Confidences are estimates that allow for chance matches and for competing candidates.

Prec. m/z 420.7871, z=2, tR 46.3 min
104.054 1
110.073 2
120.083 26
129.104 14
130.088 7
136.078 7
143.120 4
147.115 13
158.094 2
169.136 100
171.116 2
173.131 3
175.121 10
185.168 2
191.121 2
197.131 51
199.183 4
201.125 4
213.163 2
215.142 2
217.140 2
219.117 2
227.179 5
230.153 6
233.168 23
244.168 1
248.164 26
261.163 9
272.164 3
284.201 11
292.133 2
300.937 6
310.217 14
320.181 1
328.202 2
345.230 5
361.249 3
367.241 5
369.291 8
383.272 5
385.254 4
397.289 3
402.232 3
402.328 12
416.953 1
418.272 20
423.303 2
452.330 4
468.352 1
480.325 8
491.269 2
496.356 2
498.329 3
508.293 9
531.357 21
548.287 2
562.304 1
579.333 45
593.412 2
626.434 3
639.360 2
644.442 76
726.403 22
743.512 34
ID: PVLLGITK
Certainty: confident
Calculated mass: 839.5480 Da; Share of listed intensity explained: 66%; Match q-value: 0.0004; Order not shown by the fragments: none
Interpreted peaks:
mz,ion
129.104,y(1)-18
130.088,y(1)-17
143.120,internal LG-28
147.115,y(1)
169.136,a(2)
171.116,internal LG
185.168,internal VL-28
197.131,b(2)
199.183,internal LL-28
201.125,y(4)-17^2
213.163,internal VL
215.142,internal IT
227.179,internal LL
230.153,y(2)-18
248.164,y(2)
272.164,internal GIT
284.201,internal LLG
310.217,b(3)
361.249,y(3)
383.272,internal VLLG
397.289,internal LLGI
418.272,y(4)
423.303,b(4)
452.330,a(5)
480.325,b(5)
531.357,y(5)
593.412,b(6)
626.434,y(6)-18
644.442,y(6)
743.512,y(7)

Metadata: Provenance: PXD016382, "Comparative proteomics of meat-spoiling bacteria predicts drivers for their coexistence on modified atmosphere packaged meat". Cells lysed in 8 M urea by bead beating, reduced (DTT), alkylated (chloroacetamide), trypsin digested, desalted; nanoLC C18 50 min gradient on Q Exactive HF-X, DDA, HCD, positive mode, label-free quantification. Sample conditions: material: bacterial cells; medium: meat simulation medium; time: exponential growth phase. The digest was prepared with trypsin. Acquisition: HCD on Q Exactive HF-X.